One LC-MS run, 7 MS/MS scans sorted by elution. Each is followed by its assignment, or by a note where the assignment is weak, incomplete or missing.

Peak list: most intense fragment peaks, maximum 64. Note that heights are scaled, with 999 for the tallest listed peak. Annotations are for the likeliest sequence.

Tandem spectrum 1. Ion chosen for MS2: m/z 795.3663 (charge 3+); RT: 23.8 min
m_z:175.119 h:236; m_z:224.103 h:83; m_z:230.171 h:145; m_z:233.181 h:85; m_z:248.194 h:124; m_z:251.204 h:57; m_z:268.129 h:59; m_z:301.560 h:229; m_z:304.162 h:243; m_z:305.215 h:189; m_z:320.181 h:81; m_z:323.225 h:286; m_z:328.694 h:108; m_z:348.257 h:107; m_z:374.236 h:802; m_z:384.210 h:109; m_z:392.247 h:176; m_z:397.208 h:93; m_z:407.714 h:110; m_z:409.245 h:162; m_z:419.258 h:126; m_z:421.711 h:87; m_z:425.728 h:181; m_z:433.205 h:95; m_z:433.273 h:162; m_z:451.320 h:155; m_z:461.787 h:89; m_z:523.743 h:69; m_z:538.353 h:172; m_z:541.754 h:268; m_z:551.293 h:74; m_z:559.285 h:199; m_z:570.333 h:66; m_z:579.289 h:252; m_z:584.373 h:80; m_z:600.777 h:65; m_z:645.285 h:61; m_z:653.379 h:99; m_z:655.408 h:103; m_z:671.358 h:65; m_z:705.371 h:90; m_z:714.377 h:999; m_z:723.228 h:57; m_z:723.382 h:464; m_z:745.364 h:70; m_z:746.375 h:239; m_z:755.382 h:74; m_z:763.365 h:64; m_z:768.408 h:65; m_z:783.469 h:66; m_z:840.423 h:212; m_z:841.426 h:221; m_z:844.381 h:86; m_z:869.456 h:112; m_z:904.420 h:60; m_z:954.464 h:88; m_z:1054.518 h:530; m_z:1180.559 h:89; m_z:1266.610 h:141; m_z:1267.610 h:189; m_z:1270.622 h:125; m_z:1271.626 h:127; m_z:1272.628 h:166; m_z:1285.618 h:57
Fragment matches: y1 (451.320), y2 (538.353), y3 (653.379), y4 (768.408), y5 (869.456), b1 (419.258), b2 (579.289), b4-98 (745.364), a2 (551.293), whole tag (305.215)
Peptide matches:
1. (+304.21)-NC(+57.02)PS(+79.97)PM(+15.99)QTGAATDDSK(+304.21) | 0.85
Chemical formula: C81[13C]14H157N22[15N]4O38PS2 | Theoretical neutral mass: 2383.0682 Da | Mass error: +3.7 ppm

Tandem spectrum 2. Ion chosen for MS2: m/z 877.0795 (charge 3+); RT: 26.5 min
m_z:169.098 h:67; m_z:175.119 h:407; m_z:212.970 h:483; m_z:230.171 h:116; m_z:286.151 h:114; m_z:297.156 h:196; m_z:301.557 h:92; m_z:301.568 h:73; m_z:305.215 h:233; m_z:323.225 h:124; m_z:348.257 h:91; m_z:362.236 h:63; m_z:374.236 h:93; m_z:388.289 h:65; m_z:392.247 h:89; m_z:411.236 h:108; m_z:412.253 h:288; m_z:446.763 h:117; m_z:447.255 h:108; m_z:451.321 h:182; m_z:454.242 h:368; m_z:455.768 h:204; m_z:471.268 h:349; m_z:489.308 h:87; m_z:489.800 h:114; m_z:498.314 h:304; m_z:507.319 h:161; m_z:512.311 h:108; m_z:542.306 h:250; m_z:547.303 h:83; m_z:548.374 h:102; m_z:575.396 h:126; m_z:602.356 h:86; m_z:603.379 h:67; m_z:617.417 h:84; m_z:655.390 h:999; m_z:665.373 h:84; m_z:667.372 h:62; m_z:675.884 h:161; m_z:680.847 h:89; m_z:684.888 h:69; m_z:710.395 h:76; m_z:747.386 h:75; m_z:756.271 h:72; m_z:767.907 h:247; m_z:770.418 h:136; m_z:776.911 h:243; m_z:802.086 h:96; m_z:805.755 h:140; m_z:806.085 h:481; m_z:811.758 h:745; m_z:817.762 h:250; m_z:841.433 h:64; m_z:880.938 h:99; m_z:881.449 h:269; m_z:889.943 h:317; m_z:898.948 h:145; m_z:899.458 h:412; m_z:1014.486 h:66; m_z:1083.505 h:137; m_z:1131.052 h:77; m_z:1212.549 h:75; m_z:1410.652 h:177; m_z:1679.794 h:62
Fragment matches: y1 (175.119), y4 (471.268), y5 (542.306), y6 (655.390), y7 (770.418), y8 (899.458), y9 (1014.486), b2 (617.417), y2-17 (286.151), y4-17 (454.242), y8-18 (881.449), y10-98 (1083.505), y11-98 (1212.549), y13-98 (1410.652), b4-98^2 (412.253), b5-98^2 (455.768), b6-98^2 (512.311), b9-98^2 (675.884), int PAQ (297.156), whole tag (305.215)
Peptide matches:
1. (+304.21)-RRHS(+79.97)SLPTES(+79.97)DEDIAPAQR | 0.95
Chemical formula: C96[13C]7H172N32[15N]2O42P2 | Theoretical neutral mass: 2628.2019 Da | Mass error: +5.6 ppm

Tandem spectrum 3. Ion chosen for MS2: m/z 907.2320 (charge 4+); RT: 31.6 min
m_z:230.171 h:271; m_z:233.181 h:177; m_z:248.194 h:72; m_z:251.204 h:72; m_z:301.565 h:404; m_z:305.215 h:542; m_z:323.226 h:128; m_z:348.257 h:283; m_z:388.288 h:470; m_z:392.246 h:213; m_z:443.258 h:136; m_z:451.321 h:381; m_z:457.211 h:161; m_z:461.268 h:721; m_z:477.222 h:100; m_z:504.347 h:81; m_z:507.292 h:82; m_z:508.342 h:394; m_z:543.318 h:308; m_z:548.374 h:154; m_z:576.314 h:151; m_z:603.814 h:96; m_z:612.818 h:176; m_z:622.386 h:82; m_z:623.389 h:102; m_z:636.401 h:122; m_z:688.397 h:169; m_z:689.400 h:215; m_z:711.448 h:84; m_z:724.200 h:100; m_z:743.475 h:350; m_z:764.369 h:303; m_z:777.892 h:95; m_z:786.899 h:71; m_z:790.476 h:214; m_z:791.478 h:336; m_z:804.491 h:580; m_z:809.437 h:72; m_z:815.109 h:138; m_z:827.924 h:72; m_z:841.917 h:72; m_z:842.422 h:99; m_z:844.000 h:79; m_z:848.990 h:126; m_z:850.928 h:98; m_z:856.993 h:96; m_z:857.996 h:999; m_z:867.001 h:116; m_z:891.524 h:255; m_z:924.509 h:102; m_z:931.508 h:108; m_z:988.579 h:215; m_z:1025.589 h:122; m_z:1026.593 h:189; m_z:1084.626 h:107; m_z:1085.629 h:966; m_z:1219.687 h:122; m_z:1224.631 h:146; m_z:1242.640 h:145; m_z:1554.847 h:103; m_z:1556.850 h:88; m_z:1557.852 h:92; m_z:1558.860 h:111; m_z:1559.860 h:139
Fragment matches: y1 (451.321), y2 (508.342), y3 (636.401), y5 (804.491), y6 (891.524), y7 (988.579), y8 (1085.629), y8^2 (543.318), b1 (392.246), b2-98 (461.268), b9-98 (1224.631), b9-98^2 (612.818), b13-98^2 (786.899), b14-98^2 (850.928), int PAAAK(+304.21) (743.475), whole tag (305.215)
Peptide matches:
1. (+304.21)-SS(+79.97)PSNRPPDGPGHQPAAAK(+304.21)PPSPAQGK(+304.21) | 0.85
Chemical formula: C136[13C]21H253N40[15N]6O49P | Theoretical neutral mass: 3624.8984 Da | Mass error: +0.1 ppm

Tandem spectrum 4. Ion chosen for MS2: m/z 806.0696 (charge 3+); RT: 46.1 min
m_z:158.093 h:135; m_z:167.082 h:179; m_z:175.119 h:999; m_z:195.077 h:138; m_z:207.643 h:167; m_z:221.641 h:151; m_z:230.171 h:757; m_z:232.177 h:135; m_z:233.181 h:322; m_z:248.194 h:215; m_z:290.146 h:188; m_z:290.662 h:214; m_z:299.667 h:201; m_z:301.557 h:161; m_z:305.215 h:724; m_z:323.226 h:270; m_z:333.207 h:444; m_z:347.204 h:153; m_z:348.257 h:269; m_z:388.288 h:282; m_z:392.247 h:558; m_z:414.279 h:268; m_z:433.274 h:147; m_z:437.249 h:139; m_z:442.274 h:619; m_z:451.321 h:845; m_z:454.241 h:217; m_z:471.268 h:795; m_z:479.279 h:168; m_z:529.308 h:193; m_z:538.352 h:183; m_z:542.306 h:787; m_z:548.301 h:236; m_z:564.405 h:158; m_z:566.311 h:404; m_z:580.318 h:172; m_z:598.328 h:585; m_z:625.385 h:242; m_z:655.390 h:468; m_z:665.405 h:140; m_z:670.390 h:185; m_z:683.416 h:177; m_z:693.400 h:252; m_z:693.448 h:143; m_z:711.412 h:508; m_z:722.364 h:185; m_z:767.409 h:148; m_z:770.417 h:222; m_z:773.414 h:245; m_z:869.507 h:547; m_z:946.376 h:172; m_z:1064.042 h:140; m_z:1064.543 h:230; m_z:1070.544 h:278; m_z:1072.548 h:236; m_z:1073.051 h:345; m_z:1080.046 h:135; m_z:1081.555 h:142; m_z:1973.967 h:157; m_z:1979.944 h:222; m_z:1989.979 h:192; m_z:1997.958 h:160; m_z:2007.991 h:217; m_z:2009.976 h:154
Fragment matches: y1 (451.321), y2 (538.352), y3 (625.385), y5 (869.507), y9^2 (670.390), b1 (392.247), b2 (479.279), b3 (566.311), b3-18 (548.301), b5-98 (722.364), precursor-98^3 (773.414), int SLNR (471.268), whole tag (305.215)
Peptide matches:
1. (+304.21)-SSSSS(+79.97)QESLNRPFSSK(+304.21) | 0.50
2. (+304.21)-SSSS(+79.97)SQESLNRPFSSK(+304.21) | 0.45

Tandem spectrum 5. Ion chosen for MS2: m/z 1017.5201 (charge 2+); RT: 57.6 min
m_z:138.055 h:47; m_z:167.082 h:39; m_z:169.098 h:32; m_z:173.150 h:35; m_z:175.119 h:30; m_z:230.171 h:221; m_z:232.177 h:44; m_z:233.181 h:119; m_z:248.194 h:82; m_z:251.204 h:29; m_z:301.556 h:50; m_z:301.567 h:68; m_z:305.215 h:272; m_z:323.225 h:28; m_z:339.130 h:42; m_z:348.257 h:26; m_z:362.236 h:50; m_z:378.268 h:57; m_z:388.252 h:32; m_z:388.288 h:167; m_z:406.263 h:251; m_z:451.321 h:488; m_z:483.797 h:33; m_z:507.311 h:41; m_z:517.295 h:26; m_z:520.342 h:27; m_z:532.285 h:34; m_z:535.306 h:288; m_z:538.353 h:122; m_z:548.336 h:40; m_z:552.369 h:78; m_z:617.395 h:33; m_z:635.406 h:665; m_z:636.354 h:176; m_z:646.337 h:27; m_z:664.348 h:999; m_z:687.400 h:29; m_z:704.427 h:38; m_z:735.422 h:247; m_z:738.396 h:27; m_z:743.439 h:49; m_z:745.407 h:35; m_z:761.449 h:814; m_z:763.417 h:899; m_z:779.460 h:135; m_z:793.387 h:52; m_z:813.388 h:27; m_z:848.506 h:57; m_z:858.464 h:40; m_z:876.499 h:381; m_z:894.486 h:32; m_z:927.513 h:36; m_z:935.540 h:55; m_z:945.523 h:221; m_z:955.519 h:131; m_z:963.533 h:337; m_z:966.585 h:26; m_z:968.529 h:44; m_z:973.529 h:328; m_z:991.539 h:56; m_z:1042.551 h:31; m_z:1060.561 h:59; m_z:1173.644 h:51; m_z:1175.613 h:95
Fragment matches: y1 (451.321), y2 (538.353), y3 (635.406), b1 (406.263), b2 (535.306), b3 (664.348), b4 (763.417), b5 (876.499), b6 (963.533), b8 (1175.613), y2-18 (520.342), y3-18 (617.395), y4-98 (704.427), y5-98 (761.449), y7-98 (973.529), y8-98 (1060.561), y9-98 (1173.644), b2-18 (517.295), b3-18 (646.337), b4-18 (745.407), b6-18 (945.523), a1 (378.268), a2 (507.311), a3 (636.354), a4 (735.422), a5 (848.506), a6 (935.540), precursor-98^2 (968.529), whole tag (305.215)
Peptide matches:
1. (+304.21)-TEEVLSPDGS(+79.97)PSK(+304.21) | 0.95
Chemical formula: C72[13C]14H143N16[15N]4O33P | Theoretical neutral mass: 2033.0215 Da | Mass error: +2.0 ppm

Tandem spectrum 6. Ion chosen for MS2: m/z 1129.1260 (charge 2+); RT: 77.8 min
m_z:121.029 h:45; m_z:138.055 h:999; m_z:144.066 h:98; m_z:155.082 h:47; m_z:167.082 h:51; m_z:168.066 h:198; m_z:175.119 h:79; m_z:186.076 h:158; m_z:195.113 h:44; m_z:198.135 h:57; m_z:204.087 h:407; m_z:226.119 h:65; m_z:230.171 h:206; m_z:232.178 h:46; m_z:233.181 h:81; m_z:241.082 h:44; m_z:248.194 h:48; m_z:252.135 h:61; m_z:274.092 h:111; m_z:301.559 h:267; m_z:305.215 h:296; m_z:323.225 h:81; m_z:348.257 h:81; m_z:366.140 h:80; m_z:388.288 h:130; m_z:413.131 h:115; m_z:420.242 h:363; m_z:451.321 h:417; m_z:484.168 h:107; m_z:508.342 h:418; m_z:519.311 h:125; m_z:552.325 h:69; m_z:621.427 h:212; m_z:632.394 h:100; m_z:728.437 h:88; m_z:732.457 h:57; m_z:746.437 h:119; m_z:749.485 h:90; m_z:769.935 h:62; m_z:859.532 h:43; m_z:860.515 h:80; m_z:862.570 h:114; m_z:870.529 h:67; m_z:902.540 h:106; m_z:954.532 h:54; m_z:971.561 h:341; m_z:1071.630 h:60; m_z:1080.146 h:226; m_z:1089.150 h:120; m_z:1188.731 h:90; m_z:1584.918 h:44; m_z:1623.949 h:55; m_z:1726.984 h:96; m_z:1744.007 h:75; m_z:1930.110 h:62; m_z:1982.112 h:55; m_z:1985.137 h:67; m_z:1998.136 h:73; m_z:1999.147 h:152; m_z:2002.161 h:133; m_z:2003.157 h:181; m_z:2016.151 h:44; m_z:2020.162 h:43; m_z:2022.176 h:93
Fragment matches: y1 (451.321), y2 (508.342), y3 (621.427), y4 (749.485), y5 (862.570), y8 (1188.731), b1 (420.242), b2 (519.311), b3 (632.394), b4 (746.437), b5 (902.540), y4-17 (732.457), y13-98^2 (870.529), b6-98 (971.561), b11-98^2 (769.935), precursor-98^2 (1080.146), whole tag (305.215)
Peptide matches:
1. (+304.21)-DVINRS(+79.97)PTQLQLGK(+304.21) | 0.90
Chemical formula: C83[13C]14H168N23[15N]4O31P | Theoretical neutral mass: 2256.2488 Da | Mass error: -5.0 ppm

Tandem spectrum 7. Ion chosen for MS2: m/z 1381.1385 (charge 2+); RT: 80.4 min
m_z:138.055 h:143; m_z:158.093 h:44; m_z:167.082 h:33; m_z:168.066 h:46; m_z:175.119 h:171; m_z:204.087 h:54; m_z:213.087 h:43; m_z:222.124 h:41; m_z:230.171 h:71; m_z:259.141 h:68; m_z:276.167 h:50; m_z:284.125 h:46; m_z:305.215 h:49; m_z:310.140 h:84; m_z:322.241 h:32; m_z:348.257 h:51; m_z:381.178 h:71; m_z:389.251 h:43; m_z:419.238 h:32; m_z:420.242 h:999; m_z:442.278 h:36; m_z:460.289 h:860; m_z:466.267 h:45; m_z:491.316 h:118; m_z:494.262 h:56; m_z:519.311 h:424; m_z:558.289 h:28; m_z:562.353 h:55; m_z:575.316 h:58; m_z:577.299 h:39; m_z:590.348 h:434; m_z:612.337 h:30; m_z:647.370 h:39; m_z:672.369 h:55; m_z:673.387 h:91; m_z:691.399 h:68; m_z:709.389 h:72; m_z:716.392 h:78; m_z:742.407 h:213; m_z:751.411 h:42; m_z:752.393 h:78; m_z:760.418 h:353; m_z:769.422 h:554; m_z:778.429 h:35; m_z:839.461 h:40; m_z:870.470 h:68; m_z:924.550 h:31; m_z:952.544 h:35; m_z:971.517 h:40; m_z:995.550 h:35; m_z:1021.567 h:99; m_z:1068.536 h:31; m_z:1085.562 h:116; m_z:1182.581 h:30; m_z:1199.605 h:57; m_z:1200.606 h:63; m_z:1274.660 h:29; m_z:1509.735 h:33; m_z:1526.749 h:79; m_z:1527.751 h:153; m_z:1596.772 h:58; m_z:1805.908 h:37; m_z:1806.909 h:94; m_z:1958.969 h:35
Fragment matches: y1 (175.119), y2 (276.167), y3 (389.251), y4 (460.289), y5 (575.316), y6 (672.369), y7 (769.422), y8 (870.470), y9 (971.517), y10 (1085.562), y11 (1199.605), y14 (1526.749), b1 (420.242), b2 (519.311), b3 (590.348), b4 (691.399), b7 (1068.536), y1-17 (158.093), y2-17 (259.141), y4-18 (442.278), y5-17 (558.289), y7-18 (751.411), y7-17 (752.393), y11-17 (1182.581), y17-98 (1805.908), b4-18 (673.387), b5-98 (760.418), a2 (491.316), a3 (562.353), int PD (213.087), int PDA (284.125), int PPD (310.140), int PPDA (381.178), int PPDAL (494.262), whole tag (305.215), y11+i (1200.606)
Peptide matches:
1. (+304.21)-DVATS(+79.97)PIS(+79.97)PTENNTTPPDALTR | 0.98
Chemical formula: C104[13C]7H184N28[15N]2O47P2 | Theoretical neutral mass: 2760.2581 Da | Mass error: +1.6 ppm

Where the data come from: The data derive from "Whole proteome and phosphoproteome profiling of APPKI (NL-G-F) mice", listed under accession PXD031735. The sample was obtained from Mus musculus. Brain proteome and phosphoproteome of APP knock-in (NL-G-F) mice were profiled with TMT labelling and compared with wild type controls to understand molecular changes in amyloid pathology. The enzyme used for digestion was trypsin. The fragmentation method was HCD, and the measurements were made on Q Exactive HF.